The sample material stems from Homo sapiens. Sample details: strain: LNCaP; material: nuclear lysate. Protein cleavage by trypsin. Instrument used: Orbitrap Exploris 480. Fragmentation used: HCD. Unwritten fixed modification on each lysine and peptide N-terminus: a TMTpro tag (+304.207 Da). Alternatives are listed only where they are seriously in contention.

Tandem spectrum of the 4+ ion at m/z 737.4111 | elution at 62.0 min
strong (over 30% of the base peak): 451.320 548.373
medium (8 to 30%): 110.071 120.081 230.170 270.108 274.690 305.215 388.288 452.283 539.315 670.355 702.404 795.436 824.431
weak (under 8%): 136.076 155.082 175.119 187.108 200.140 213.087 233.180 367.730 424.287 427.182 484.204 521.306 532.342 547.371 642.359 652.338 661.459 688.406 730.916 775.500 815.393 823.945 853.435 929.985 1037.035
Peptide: FSMPGFKGEGPDVDVNLPK
Estimated confidence: confident
Molecular formula: C116[13C]21H215N25[15N]6O37S
Error: +0.4 ppm
Cleavages seen: 14 of 18
Protein match: Neuroblast differentiation-associated protein AHNAK (AHNAK, Q09666)
Organism: Homo sapiens
Neutral mass: 2945.615 Da
Residues the ladder does not order: P4-G5, F6-K7, P11-D12, V13-D14
Peak labels: y1 = 451.320, y2 = 548.373, y2++ = 274.690, y3 = 661.459, y4 = 775.500, b1 = 452.283, b2 = 539.315, b3 = 670.355, b5 = 824.431, b7++ = 702.404, b8++ = 730.916, b9++ = 795.436, b10++ = 823.945, b12++ = 929.985, b14++ = 1037.035, b2-H2O = 521.306, a1 = 424.287, a3 = 642.359, int(PG) = 155.082, int(PD) = 213.087, int(GPD) = 270.108, int(PDVD) = 427.182, imm(F) = 120.081, whole tag = 305.215